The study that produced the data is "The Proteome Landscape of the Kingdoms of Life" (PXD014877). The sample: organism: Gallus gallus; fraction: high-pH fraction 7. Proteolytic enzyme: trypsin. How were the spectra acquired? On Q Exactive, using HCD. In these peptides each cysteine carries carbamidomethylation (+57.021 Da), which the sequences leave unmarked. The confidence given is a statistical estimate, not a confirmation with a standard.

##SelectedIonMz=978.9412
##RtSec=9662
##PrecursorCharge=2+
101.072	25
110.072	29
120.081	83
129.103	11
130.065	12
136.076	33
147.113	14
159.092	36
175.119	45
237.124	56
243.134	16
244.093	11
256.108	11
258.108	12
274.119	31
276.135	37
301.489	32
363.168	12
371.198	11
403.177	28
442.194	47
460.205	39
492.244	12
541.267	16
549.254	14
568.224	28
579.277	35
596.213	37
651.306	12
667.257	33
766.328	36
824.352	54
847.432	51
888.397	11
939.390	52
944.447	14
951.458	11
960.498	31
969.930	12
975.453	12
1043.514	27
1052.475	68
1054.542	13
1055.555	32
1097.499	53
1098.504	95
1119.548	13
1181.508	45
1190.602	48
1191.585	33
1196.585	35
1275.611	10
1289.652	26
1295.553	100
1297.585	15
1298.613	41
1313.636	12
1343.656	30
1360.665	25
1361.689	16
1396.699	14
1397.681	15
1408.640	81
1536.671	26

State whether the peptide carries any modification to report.
No, there is none to report.

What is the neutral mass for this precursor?
The value is 1955.868 Da, the product of (m/z − 1.00728) and 2.

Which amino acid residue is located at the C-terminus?
R, that is, arginine.

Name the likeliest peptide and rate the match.
WSFQLNELDNMSSTER, probability 0.99

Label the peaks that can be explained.
y11 (1295.553) | imm. F (120.081) | y12 (1408.640) | y9 (1052.475) | y7 (824.352) | y8 (939.390) | y10 (1181.508) | y1 (175.119) | imm. W (159.092) | y5 (579.277) | b2 (274.119) | b3-H2O (403.177) | y13 (1536.671) | imm. Q (101.072) | b4 (549.254) | y4 (492.244) | parent-H2O++ (969.930) | int. SFQ (363.168) | b2-H2O (256.108) | b7-NH3 (888.397)

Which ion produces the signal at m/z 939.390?
What appears at m/z 939.390 is y8, namely the last 8 residues (DNMSSTER), charge 1+.

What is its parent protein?
AT-rich interactive domain-containing protein 4A (ARID4A, A0A8V0Z0L9, Gallus gallus), residues 1209 to 1224.

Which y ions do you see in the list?
y1, y4, y5, y7, y8, y9, y10, y11, y12 and y13.

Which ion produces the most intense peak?
m/z 1295.553 is identified as y11, representing the last 11 residues (NELDNMSSTER), charge 1+.